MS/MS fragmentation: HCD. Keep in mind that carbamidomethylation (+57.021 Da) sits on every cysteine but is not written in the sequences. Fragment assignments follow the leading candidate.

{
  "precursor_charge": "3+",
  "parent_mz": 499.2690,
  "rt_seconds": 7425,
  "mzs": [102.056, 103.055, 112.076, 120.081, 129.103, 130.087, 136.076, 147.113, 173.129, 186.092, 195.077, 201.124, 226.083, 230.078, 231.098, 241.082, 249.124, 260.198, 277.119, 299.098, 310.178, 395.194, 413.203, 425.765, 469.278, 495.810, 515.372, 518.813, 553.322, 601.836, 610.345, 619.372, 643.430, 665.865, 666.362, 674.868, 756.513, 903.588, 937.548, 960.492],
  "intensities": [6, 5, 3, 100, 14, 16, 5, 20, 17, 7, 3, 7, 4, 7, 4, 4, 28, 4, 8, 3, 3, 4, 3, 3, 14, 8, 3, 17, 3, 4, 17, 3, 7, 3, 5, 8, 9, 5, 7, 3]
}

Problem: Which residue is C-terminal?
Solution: The residue is lysine (K).

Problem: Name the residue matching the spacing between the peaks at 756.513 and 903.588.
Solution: Measured gap 147.075 versus residue mass 147.068: a match to phenylalanine (F).

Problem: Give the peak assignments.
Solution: 147.113 -> y1 +K; 260.198 -> y2 +I; 515.372 -> y4 +RV; 643.430 -> y5 +Q; 756.513 -> y6 +L; 903.588 -> y7 +F; 495.810 -> y8²⁺ +S; 553.322 -> y9²⁺ +D; 610.345 -> y10²⁺ +N; 674.868 -> y11²⁺ +E; 277.119 -> b2 +FE; 129.103 -> y1-H2O; 130.087 -> y1-NH3; 601.836 -> y10-NH3²⁺; 665.865 -> y11-H2O²⁺; 249.124 -> a2; 230.078 -> int(ND); 102.056 -> Imm-E; 120.081 -> Imm-F; 666.362 -> y11-H2O²⁺ iso1

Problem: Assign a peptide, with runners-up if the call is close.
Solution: FENDSFLQRVIK (confident, 99%)

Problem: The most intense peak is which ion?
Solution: Ion: Imm-F. m/z: 120.081. Corresponds to the immonium ion of phenylalanine.

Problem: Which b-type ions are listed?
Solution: b2.